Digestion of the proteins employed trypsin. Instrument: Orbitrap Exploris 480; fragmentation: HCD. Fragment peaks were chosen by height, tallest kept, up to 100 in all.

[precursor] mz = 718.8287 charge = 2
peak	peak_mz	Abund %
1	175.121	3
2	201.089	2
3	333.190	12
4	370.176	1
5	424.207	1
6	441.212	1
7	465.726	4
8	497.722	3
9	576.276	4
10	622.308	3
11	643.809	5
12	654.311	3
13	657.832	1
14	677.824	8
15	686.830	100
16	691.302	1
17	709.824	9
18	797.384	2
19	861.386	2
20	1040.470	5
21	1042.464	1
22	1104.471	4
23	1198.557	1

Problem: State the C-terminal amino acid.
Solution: R (arginine).

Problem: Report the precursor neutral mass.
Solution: From (m/z − 1.00728) × 2 we get 1435.643 Da.

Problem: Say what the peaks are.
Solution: {"175.121": "y1", "333.190": "y3", "576.276": "y5", "691.302": "y6", "424.207": "y7(2+)", "497.722": "y8(2+)", "654.311": "y11(2+)", "201.089": "b2", "861.386": "b7", "1104.471": "b9", "465.726": "y8-64(2+)", "622.308": "y11-64(2+)", "797.384": "b7-64", "1040.470": "b9-64", "686.830": "parent-64(2+)", "709.824": "parent-18(2+)"}

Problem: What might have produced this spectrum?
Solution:
1. EALEM(ox)RDQDASR (confidence 99%)

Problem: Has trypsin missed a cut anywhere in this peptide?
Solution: 1, located after R6.